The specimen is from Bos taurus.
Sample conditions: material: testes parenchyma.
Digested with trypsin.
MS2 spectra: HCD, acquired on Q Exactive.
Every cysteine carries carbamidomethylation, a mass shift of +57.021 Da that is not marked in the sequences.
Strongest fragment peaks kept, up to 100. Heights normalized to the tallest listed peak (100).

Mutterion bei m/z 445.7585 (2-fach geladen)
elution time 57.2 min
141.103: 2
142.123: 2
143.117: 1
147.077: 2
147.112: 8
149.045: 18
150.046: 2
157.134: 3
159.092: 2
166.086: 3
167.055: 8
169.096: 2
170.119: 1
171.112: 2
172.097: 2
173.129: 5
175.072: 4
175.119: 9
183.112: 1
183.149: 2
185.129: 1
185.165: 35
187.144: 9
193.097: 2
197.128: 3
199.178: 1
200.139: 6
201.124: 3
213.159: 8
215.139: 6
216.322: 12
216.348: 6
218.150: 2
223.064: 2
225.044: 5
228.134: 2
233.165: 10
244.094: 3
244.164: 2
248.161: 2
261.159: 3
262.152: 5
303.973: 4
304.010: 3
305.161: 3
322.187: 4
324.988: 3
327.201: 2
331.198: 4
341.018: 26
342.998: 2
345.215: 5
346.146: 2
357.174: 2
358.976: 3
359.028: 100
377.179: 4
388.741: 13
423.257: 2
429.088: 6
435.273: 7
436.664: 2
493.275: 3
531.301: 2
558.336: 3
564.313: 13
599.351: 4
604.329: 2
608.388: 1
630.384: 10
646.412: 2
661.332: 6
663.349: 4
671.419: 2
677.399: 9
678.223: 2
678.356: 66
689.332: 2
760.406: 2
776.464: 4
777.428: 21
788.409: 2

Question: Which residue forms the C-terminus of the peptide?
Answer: Arginine, symbol R.

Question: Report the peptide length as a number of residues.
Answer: Number of residues: 7.

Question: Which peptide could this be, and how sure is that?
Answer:
* IVNELFR: 0.99

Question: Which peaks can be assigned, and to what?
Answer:
y5	678.356
a2	185.165
y6	777.428
y4	564.313
y1	175.119
b2	213.159
y3	435.273
y5-NH3	661.332
y2	322.187
y2-NH3	305.161
y6-NH3	760.406
internal-NEL	357.174
b3	327.201

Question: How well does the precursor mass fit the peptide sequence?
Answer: Against the calculated m/z of 445.7584, the error is +0.3 ppm.

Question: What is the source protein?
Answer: UBX domain-containing protein 2B (UBXN2B, A0AAA9T599), residues 106 to 112.